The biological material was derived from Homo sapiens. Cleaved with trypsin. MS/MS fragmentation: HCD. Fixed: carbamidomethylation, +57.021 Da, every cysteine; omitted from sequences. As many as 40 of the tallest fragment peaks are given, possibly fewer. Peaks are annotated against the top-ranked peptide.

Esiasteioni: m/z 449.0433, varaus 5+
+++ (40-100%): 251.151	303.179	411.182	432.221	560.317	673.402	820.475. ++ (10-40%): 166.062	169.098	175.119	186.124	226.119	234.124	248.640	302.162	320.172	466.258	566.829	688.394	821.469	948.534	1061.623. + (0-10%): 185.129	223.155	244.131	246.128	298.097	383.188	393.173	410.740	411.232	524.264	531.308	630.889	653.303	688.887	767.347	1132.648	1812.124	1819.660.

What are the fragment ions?
175.119  y1
303.179  y2
432.221  y3
560.317  y4
673.402  y5
820.475  y6
410.740  y6++
948.534  y7
1061.623  y8
531.308  y8++
1132.648  y9
566.829  y9++
688.394  y11++
251.151  b2
411.182  b3
524.264  b4
653.303  b5
767.347  b6
466.258  y7-NH3++
393.173  b3-H2O
223.155  a2
383.188  a3
185.129  int AL
244.131  int DK
298.097  int HC

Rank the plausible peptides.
{"IHCLENVDKALQFLKEQR": "99%"}

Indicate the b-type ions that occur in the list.
b2, b3, b4, b5 and b6.

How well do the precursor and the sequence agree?
The computed m/z is 449.0420; the error is therefore +2.9 ppm.

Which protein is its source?
Spectrin beta chain, erythrocytic (SPTB, P11277), residues 110 to 127 (shared; other genes: 1).

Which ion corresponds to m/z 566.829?
You are looking at y9++ at m/z 566.829, which corresponds to the last 9 residues (ALQFLKEQR), charge 2+.